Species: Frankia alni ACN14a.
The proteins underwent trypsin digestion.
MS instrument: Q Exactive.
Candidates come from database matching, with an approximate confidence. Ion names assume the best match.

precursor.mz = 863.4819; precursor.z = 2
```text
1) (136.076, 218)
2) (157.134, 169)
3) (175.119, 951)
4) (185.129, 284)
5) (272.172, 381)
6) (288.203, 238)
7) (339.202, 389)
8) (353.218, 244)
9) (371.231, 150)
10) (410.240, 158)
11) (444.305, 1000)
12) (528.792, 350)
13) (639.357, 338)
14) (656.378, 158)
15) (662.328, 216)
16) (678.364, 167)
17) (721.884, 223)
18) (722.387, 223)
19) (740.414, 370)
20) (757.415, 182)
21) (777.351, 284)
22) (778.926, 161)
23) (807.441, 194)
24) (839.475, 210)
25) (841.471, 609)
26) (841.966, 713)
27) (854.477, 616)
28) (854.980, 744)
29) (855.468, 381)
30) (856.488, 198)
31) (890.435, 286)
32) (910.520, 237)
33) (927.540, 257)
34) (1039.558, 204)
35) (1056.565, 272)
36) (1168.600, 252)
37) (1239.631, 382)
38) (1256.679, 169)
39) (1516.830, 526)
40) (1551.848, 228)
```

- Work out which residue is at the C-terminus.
  Arginine, symbol R.

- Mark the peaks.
  * 175.119 = y1
* 288.203 = y2
* 353.218 = b4-H2O
* 371.231 = b4
* 444.305 = y3
* 528.792 = y9²⁺
* 639.357 = y5-NH3
* 656.378 = y5
* 678.364 = y12²⁺
* 721.884 = y13²⁺
* 722.387 = y13²⁺ 13C
* 740.414 = y6-NH3
* 839.475 = y7-NH3
* 854.477 = precursor-H2O²⁺
* 854.980 = precursor-NH3²⁺
* 856.488 = y7
* 910.520 = y8-NH3
* 927.540 = y8
* 1039.558 = y9-NH3
* 1056.565 = y9
* 1168.600 = y10-NH3
* 1239.631 = y11-NH3
* 1256.679 = y11
* 1551.848 = b15

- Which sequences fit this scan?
  LGLSVAEEAVTPDRIR (confident, 99%)

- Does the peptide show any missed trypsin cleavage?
  Uncut after R14; total 1.

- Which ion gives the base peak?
  Assignment for m/z 444.305: y3, i.e. the last 3 residues (RIR), charge 1+.

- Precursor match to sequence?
  The calculated value is m/z 863.4783, and the resulting error is +4.1 ppm.

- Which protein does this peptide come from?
  Branched-chain amino acid aminotransferase (FRAAL4661, Q0RGT3), residues 243 to 258.